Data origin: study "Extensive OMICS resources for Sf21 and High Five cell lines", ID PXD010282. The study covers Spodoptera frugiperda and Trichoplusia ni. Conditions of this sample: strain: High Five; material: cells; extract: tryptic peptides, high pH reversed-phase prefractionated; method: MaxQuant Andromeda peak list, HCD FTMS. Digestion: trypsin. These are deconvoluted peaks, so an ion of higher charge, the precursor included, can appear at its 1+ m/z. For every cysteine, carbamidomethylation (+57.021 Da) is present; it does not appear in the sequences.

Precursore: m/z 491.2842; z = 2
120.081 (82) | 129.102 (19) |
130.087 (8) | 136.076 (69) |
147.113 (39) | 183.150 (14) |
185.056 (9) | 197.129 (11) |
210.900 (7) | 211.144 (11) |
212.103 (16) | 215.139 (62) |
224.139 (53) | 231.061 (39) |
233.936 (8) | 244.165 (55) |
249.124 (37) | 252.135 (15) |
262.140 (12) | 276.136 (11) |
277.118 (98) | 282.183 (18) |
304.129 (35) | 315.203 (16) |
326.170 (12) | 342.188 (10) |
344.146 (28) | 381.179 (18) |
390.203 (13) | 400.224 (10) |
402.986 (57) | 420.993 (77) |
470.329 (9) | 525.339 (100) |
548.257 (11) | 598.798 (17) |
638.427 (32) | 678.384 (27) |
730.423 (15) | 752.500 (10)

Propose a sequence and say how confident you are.
1. DDLLPLAPK [near certain]

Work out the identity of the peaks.
y1-H2O (129.102); y1-NH3 (130.087); y1 (147.113); b2 (231.061); y2 (244.165); int. PLA (282.183); y3 (315.203); b3 (344.146); y5 (525.339); y6 (638.427)

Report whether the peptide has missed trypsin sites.
There are none.

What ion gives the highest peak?
The identity of the m/z 525.339 peak is y5: the last 5 residues (PLAPK), charge 1+.

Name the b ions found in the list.
b2 and b3.